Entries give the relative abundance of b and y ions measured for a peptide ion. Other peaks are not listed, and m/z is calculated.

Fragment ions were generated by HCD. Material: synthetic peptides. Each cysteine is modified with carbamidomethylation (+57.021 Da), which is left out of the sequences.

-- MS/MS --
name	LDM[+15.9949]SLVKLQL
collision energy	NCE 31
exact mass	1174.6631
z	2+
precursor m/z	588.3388
m/e | Relative intensity | Ion
132.102 | 3999 | y1
229.118 | 5698 | b2
260.160 | 2300 | y2
373.245 | 1600 | y3
376.154 | 4099 | b3
463.186 | 2000 | b4
501.340 | 8198 | y4
576.270 | 2000 | b5
600.408 | 10000 | y5
713.492 | 3101 | y6
800.524 | 7100 | y7
803.433 | 2400 | b7
916.517 | 3101 | b8
947.559 | 1801 | y8
1062.586 | 3401 | y9

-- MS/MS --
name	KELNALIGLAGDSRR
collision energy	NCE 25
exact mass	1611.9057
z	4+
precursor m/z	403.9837
m/e | Relative intensity | Ion
175.119 | 200 | y1
209.630 | 600 | y3++
278.658 | 100 | b5++
295.654 | 200 | y5++
315.514 | 400 | y9+++
331.172 | 1000 | y6++
335.200 | 200 | b6++
387.714 | 800 | y7++
391.742 | 100 | b7++
416.225 | 10000 | y8++
418.252 | 200 | y3
472.767 | 8301 | y9++
485.272 | 400 | b4
529.309 | 400 | y10++
556.309 | 3201 | b5
669.393 | 2000 | b6

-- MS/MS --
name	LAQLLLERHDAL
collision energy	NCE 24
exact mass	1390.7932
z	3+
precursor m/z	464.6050
m/e | Relative intensity | Ion
132.102 | 300 | y1
185.128 | 2700 | b2
203.139 | 200 | y2
313.187 | 900 | b3
426.271 | 300 | b4
427.230 | 500 | y7++
455.225 | 100 | y4
483.772 | 1100 | y8++
540.314 | 3000 | y9++
595.338 | 2800 | b10++
604.343 | 8301 | y10++
611.326 | 400 | y5
630.857 | 700 | b11++
639.862 | 10000 | y11++
740.369 | 500 | y6
853.453 | 700 | y7
966.537 | 600 | y8
1079.621 | 200 | y9

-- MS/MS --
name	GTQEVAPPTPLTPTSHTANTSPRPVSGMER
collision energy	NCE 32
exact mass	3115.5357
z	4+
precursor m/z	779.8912
m/e | Relative intensity | Ion
159.076 | 115 | b2
175.119 | 575 | y1
287.135 | 460 | b3
416.178 | 1149 | b4
515.246 | 460 | b5
558.285 | 230 | y10++
586.283 | 460 | b6
642.315 | 575 | y18+++
675.997 | 460 | y19+++
701.349 | 230 | y13++
746.043 | 1379 | y21+++
751.873 | 345 | y14++
775.377 | 230 | y7
779.725 | 460 | y22+++
780.389 | 5059 | b8
812.076 | 345 | y23+++
820.402 | 345 | y15++
844.427 | 10000 | y24+++
863.918 | 230 | y16++
868.106 | 230 | y25+++
914.442 | 230 | y17++
962.968 | 3679 | y18++
1013.492 | 920 | y19++
1070.034 | 345 | y20++
1118.561 | 3333 | y21++
1169.084 | 575 | y22++
1217.611 | 1609 | y23++

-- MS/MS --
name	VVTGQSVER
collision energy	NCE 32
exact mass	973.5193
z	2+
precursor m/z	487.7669
m/e | Relative intensity | Ion
175.119 | 900 | y1
199.144 | 1801 | b2
300.192 | 200 | b3
304.162 | 200 | y2
388.698 | 100 | y7++
403.230 | 200 | y3
490.262 | 1100 | y4
618.321 | 600 | y5
675.342 | 2500 | y6
776.390 | 10000 | y7
875.458 | 800 | y8

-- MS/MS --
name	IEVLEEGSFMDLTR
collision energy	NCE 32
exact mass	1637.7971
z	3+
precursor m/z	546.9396
m/e | Relative intensity | Ion
175.119 | 1100 | y1
243.134 | 4500 | b2
276.167 | 600 | y2
318.163 | 600 | y5++
342.202 | 4099 | b3
389.251 | 7002 | y3
391.697 | 400 | y6++
455.286 | 1100 | b4
504.278 | 10000 | y4
584.329 | 1400 | b5
635.318 | 7798 | y5
698.842 | 400 | y12++
713.372 | 900 | b6
770.393 | 800 | b7
782.387 | 2900 | y6
857.425 | 500 | b8
869.419 | 900 | y7
926.440 | 1400 | y8
1055.483 | 600 | y9
1184.525 | 700 | y10

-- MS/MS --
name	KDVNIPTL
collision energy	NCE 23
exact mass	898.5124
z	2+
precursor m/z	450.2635
m/e | Relative intensity | Ion
132.102 | 3999 | y1
233.150 | 1700 | y2
244.129 | 400 | b2
330.202 | 7002 | y3
334.192 | 900 | b6++
343.198 | 400 | b3
384.716 | 1200 | b7++
443.286 | 400 | y4
457.241 | 500 | b4
570.325 | 10000 | b5
667.377 | 1000 | b6
768.425 | 3999 | b7

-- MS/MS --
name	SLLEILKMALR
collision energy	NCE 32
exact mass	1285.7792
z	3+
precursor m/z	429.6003
m/e | Relative intensity | Ion
175.119 | 2400 | y1
201.123 | 3701 | b2
288.203 | 600 | y2
309.691 | 1500 | y5++
314.207 | 200 | b3
359.240 | 2400 | y3
366.233 | 1700 | y6++
422.775 | 3601 | y7++
443.250 | 300 | b4
487.297 | 3899 | y8++
490.281 | 8301 | y4
543.839 | 7402 | y9++
600.381 | 600 | y10++
618.376 | 10000 | y5
731.460 | 8501 | y6
844.544 | 4800 | y7
973.586 | 1500 | y8

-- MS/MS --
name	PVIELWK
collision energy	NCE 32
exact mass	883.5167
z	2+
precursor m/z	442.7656
m/e | Relative intensity | Ion
147.113 | 3899 | y1
197.128 | 7598 | b2
310.213 | 1300 | b3
333.192 | 5601 | y2
439.255 | 2600 | b4
446.276 | 2900 | y3
552.339 | 1000 | b5
575.319 | 2700 | y4
688.403 | 10000 | y5
787.471 | 4800 | y6

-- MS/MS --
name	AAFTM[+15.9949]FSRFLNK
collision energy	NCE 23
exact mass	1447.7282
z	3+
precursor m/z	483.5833
m/e | Relative intensity | Ion
143.081 | 1700 | b2
261.156 | 100 | y2
290.150 | 200 | b3
456.259 | 200 | y7++
529.776 | 600 | y8++
580.300 | 3101 | y9++
653.834 | 10000 | y10++
689.353 | 1700 | y11++

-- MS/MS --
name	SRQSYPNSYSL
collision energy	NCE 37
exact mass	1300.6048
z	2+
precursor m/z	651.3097
m/e | Relative intensity | Ion
132.102 | 2200 | y1
219.134 | 5200 | y2
244.140 | 700 | b2
360.177 | 700 | b6++
372.199 | 500 | b3
382.197 | 200 | y3
459.231 | 1801 | b4
460.715 | 700 | b8++
622.294 | 10000 | b5
680.325 | 600 | y6
719.347 | 400 | b6
833.390 | 3601 | b7
920.422 | 4600 | b8
1083.485 | 1100 | b9
1170.517 | 300 | b10

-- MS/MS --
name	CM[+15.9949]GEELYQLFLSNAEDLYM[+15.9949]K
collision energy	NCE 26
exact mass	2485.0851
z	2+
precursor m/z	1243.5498
m/e | Relative intensity | Ion
294.148 | 1818 | y2
308.073 | 1818 | b2
457.212 | 4546 | y3
494.137 | 1818 | b4
570.296 | 1818 | y4
623.180 | 2727 | b5
685.323 | 1818 | y5
736.264 | 3635 | b6
814.365 | 1818 | y6
885.402 | 1818 | y7
899.327 | 4546 | b7
999.445 | 4546 | y8
1027.386 | 3635 | b8
1086.477 | 10000 | y9
1140.470 | 6362 | b9
1199.561 | 7271 | y10
1287.538 | 3635 | b10
1346.630 | 7271 | y11
1400.622 | 2727 | b11
1459.714 | 2727 | y12
1587.772 | 1818 | y13